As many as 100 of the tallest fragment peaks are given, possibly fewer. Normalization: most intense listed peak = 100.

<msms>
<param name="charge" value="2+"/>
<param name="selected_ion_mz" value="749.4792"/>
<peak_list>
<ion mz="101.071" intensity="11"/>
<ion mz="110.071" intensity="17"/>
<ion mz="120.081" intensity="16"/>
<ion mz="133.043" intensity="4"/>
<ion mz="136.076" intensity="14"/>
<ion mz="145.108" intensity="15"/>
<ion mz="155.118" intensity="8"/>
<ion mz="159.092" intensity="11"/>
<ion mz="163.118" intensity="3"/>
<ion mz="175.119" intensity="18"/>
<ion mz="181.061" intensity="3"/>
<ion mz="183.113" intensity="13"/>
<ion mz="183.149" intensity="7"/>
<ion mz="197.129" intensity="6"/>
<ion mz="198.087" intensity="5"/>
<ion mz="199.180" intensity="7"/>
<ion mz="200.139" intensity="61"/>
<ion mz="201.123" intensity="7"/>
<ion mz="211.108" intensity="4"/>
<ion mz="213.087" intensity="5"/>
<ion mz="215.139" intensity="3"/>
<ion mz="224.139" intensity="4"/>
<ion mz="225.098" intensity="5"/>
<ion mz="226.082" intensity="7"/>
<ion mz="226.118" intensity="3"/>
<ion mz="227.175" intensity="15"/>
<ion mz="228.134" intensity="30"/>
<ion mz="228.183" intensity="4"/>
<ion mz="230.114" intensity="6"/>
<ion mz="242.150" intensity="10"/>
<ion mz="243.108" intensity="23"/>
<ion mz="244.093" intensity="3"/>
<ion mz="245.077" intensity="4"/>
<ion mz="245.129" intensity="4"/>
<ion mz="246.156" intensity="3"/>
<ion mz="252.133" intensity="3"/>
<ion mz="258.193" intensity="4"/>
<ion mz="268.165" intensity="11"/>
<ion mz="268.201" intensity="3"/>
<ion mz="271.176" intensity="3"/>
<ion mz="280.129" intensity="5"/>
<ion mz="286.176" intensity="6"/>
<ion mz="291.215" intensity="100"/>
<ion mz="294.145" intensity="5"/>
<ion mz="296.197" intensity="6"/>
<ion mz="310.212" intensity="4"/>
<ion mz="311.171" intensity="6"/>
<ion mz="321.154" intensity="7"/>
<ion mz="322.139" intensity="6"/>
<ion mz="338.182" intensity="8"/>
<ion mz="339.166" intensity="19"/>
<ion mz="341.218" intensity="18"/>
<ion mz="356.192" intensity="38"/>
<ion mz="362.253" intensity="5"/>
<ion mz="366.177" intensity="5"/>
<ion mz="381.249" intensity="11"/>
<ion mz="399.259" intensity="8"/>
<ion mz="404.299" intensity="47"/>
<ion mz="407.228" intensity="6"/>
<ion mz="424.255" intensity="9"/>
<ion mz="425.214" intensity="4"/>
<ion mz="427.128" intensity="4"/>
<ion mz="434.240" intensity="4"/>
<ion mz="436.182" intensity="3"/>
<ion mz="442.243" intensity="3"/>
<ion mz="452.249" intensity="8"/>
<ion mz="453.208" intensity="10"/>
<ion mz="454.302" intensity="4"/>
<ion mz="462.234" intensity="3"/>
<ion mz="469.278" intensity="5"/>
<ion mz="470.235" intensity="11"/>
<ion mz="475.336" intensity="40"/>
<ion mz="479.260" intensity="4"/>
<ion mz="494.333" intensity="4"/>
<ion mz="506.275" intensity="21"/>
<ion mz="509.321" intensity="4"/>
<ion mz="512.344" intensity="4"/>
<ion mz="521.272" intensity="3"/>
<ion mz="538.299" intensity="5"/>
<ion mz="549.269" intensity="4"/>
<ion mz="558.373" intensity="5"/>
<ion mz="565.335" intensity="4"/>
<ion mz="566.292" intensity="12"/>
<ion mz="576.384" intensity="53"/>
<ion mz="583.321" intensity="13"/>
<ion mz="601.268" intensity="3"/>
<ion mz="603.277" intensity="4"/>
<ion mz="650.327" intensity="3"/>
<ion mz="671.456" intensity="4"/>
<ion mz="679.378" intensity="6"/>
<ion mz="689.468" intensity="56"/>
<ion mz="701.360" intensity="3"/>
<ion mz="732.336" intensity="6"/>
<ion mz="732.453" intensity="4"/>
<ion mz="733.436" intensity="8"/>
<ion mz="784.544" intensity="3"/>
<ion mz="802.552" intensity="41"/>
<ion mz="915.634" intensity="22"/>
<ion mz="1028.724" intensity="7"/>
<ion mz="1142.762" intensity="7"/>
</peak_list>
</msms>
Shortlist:
- NLQNLLILTAIK[+144.1021], 0.99
PTMs: an iTRAQ 4-plex tag on K12; Formula: C66[13C]3H124N17[15N]O18; Share of listed intensity explained: 66%; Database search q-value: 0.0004; Neutral mass: 1496.944 Da
Interpreted peaks: 291.215 is y1, 200.139 is a2, 689.468 is y5, 576.384 is y4, 404.299 is y2, 802.552 is y6, 475.336 is y3, 356.192 is b3, 228.134 is b2, 243.108 is int QN, 915.634 is y7, 339.166 is b3-17, 341.218 is int NLL, 145.108 is tag ion, 227.175 is int LL, 583.321 is b5, 566.292 is b5-17, 470.235 is b4, 101.071 is imm(Q), 268.165 is int LTA-18, 242.150 is int LQ, 453.208 is b4-17, 338.182 is b3-18, 399.259 is int ILTA, 1028.724 is y8, 199.180 is int LL-28, 1142.762 is y9, 197.129 is int LT-18, 679.378 is b6-17, 286.176 is int LTA, 469.278 is int LQNL, 558.373 is y4-18, 454.302 is int NLLI, 211.108 is b2-17, 671.456 is y5-18, 442.243 is a4, 215.139 is int LT, 784.544 is y6-18

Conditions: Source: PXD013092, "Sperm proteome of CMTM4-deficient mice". The sample was obtained from Mus musculus. Sample conditions: material: sperm; itraq mix: Cmtm4 knockout and wild type. The proteins underwent trypsin digestion. Data acquired on Q Exactive.